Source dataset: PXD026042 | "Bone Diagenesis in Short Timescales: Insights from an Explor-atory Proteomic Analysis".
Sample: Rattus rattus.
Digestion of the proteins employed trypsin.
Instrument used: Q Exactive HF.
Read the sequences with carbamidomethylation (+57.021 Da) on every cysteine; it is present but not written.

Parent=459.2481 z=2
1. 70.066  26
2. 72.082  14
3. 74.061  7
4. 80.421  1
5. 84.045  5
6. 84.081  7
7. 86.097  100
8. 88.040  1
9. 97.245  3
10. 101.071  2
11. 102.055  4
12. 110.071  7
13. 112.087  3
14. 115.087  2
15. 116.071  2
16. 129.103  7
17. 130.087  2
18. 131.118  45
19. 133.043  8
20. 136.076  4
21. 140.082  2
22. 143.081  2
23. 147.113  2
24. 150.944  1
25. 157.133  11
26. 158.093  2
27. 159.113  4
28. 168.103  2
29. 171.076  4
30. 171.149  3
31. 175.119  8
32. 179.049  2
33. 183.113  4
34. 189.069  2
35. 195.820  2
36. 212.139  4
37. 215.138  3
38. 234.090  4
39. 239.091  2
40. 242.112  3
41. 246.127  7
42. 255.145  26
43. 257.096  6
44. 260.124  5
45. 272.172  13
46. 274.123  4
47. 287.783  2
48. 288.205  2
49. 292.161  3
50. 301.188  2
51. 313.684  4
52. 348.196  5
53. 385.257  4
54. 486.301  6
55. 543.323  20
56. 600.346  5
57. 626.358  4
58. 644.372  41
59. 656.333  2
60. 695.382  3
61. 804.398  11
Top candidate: LCTGTLPR
Confidence in the match: very strong
PTMs: only the fixed ones
Molecular formula: C38H68N12O12S
Intensity explained: 62%
Bonds covered: 7 of 7
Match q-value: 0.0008
Annotation:
1. 70.066  26 imm. P
2. 72.082  14 ?
3. 74.061  7 imm. T
4. 80.421  1 ?
5. 84.045  5 ?
6. 84.081  7 ?
7. 86.097  100 imm. L/I
8. 88.040  1 ?
9. 97.245  3 ?
10. 101.071  2 ?
11. 102.055  4 ?
12. 110.071  7 ?
13. 112.087  3 imm. R-NH3
14. 115.087  2 ?
15. 116.071  2 ?
16. 129.103  7 ?
17. 130.087  2 ?
18. 131.118  45 ?
19. 133.043  8 imm. C(cam)
20. 136.076  4 ?
21. 140.082  2 ?
22. 143.081  2 ?
23. 147.113  2 ?
24. 150.944  1 ?
25. 157.133  11 ?
26. 158.093  2 y1-NH3+
27. 159.113  4 ?
28. 168.103  2 ?
29. 171.076  4 ?
30. 171.149  3 ?
31. 175.119  8 y1+
32. 179.049  2 ?
33. 183.113  4 ?
34. 189.069  2 ?
35. 195.820  2 ?
36. 212.139  4 ?
37. 215.138  3 int. TL
38. 234.090  4 ?
39. 239.091  2 ?
40. 242.112  3 int. TGT-H2O
41. 246.127  7 a2+
42. 255.145  26 y2-NH3+
43. 257.096  6 ?
44. 260.124  5 int. TGT
45. 272.172  13 y2+
46. 274.123  4 b2+
47. 287.783  2 ?
48. 288.205  2 ?
49. 292.161  3 ?
50. 301.188  2 ?
51. 313.684  4 y6-H2O++
52. 348.196  5 ?
53. 385.257  4 y3+
54. 486.301  6 y4+
55. 543.323  20 y5+
56. 600.346  5 ?
57. 626.358  4 y6-H2O+
58. 644.372  41 y6+
59. 656.333  2 ?
60. 695.382  3 ?
61. 804.398  11 y7+